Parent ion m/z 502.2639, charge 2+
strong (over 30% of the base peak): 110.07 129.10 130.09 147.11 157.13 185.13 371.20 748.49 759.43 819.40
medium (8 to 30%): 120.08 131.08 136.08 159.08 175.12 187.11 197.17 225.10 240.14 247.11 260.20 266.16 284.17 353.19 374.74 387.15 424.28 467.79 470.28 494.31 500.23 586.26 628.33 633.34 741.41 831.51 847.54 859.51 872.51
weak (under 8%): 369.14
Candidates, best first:
  ALADYVHSK	85%
  ALADYVSHK	10%
Chemical formula: C45H70N12O14 | Theoretical neutral mass: 1002.5134 Da | Precursor error: -0.2 ppm | Explained intensity: 54% | Backbone bonds with an ion: 4 of 8 | Measured neutral mass: 1002.513 Da | Order taken from the database: A1-L2, A3-Y5, H7-S8
Peak annotations (best match):
ion	m/z
imm. H	110.07
y1-H2O	129.10
y1-NH3	130.09
imm. Y	136.08
y1	147.11
a2	157.13
b2	185.13
internal HS	225.10
y3-H2O	353.19
y3	371.20
y4	470.28
b6	633.34
y7	819.40

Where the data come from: The peptides come from proteins digested with trypsin. Fragmentation was carried out by HCD.